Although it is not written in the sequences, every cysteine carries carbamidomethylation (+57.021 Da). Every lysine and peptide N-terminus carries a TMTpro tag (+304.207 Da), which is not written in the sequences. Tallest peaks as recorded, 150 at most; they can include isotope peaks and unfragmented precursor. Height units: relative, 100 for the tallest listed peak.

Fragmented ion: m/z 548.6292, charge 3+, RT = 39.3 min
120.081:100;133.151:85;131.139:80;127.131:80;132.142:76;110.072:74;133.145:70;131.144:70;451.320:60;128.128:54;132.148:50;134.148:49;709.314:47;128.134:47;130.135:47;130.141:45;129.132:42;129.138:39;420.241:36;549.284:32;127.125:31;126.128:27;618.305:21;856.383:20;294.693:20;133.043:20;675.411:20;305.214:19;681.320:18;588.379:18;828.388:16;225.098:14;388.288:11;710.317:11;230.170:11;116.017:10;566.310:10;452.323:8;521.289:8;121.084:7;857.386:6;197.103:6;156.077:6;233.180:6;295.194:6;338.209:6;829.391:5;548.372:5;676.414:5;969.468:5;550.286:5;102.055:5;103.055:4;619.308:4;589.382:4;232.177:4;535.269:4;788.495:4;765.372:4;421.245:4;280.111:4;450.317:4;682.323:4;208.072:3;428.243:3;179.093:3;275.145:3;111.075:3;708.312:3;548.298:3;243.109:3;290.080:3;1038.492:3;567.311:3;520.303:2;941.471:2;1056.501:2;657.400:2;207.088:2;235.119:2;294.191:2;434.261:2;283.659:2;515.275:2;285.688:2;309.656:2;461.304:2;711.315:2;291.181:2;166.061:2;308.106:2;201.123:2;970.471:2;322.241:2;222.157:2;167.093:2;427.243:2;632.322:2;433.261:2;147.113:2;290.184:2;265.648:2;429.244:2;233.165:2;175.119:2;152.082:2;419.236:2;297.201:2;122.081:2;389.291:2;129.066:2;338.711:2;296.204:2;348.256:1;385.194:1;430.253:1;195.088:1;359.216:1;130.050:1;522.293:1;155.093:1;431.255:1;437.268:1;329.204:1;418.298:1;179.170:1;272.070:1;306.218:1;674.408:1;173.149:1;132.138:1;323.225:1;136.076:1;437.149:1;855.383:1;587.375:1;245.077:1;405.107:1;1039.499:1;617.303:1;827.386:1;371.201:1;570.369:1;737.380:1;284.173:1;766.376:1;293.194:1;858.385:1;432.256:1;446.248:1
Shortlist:
1. M[Oxidation]QM[Oxidation]ELSHK (very likely, 90%)
Mods: oxidation on M1 and oxidation on M3
Mass error: -0.6 ppm
Intensity explained: 69%
Cleavages seen: 4 of 7
Order not fixed by the main ion series: M1-E4
Matched peaks:
451.320	y1
588.379	y2
294.693	y2++
675.411	y3
338.209	y3++
788.495	y4
856.383	b4
969.468	b5
1056.501	b6
570.369	y2-H2O
657.400	y3-H2O
329.204	y3-H2O++
1038.492	b6-H2O
828.388	a4
941.471	a5
102.055	immonium E
110.072	immonium H
305.214	whole tag
126.128	reporter
127.125	reporter
127.131	reporter
128.128	reporter
128.134	reporter
129.132	reporter
129.138	reporter
130.135	reporter
130.141	reporter
131.139	reporter
131.144	reporter
132.138	reporter
132.142	reporter
132.148	reporter
133.145	reporter
133.151	reporter
134.148	reporter
111.075	immonium H isotope
295.194	y2++ isotope
306.218	whole tag isotope
338.711	y3++ isotope
452.323	y1 isotope
589.382	y2 isotope
676.414	y3 isotope
829.391	a4 isotope
857.386	b4 isotope
858.385	b4 2nd isotope
970.471	b5 isotope
1039.499	b6-H2O isotope

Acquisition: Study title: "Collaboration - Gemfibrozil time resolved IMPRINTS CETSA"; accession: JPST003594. Species sampled: Homo sapiens. Proteolysis was carried out with trypsin. Spectra were acquired by HCD fragmentation; the instrument was Q Exactive.